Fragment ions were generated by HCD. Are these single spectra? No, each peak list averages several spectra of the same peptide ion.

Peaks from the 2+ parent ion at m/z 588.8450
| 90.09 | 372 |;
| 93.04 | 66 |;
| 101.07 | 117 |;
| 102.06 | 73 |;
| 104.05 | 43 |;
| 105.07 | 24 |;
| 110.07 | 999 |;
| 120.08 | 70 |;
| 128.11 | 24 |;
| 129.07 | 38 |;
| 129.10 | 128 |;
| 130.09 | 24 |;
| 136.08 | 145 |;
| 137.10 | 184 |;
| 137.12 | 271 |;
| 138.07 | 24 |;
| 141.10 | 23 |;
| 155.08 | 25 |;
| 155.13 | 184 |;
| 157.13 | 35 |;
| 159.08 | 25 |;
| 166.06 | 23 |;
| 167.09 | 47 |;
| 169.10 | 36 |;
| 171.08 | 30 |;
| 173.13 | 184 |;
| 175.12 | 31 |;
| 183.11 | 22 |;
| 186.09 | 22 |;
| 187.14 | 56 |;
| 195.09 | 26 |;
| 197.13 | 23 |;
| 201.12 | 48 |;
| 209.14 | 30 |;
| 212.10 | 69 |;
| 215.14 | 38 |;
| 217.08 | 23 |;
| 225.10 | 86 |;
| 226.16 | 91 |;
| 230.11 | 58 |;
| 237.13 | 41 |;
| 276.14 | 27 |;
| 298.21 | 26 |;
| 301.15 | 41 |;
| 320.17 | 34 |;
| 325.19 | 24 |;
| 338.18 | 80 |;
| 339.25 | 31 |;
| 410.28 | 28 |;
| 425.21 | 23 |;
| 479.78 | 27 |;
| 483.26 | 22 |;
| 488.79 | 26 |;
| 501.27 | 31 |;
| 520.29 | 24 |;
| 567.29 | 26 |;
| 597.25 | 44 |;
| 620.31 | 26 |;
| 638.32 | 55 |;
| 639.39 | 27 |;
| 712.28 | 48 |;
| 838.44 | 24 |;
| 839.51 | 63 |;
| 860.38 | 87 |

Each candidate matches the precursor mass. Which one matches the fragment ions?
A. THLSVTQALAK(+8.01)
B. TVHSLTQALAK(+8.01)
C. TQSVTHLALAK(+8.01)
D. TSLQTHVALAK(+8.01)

B.

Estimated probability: 0.99
Assignments: y(1) = 155.13 | y(2) = 226.16 | y(3) = 339.25 | y(4) = 410.28 | y(6) = 639.39 | y(8) = 839.51 | y(9)++ = 488.79 | b(2) = 201.12 | b(3) = 338.18 | b(4) = 425.21 | b(8) = 838.44 | y(1)-H2O = 137.12 | y(2)-NH3 = 209.14 | y(9)-H2O++ = 479.78 | b(2)-H2O = 183.11 | b(5)-H2O = 520.29 | a(2) = 173.13 | LT-CO internal = 187.14 | LT-H2O internal = 197.13 | TQ-H2O internal = 212.10 | LT internal = 215.14 | HS internal = 225.10 | TQ internal = 230.11 | VH internal = 237.13 | TQA internal = 301.15 | Q immonium = 101.07 | H immonium = 110.07